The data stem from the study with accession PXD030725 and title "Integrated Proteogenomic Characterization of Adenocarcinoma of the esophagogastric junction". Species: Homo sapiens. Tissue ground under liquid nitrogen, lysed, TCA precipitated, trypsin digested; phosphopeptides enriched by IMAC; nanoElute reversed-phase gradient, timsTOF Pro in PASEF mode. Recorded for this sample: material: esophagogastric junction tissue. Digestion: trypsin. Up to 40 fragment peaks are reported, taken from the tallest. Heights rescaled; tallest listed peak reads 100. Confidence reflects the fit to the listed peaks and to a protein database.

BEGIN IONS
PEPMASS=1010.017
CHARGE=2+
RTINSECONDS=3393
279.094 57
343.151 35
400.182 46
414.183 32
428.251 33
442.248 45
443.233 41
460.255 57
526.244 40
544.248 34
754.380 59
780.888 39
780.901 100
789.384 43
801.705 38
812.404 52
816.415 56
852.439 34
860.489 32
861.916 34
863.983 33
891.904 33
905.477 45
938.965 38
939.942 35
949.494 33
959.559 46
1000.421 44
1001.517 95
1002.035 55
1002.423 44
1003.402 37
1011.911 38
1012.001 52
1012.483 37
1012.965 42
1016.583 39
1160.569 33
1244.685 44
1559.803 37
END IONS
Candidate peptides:
1. QFIAPETSEGVSLQLGNTK, tentative, 60%
Matched peaks: prec-NH3++ 1001.52, b4 460.26, y9 959.56, b4-H2O 442.25, b4-NH3 443.23, y10 1016.58, y15 1559.80, int(VSLQ) 428.25, y8 860.49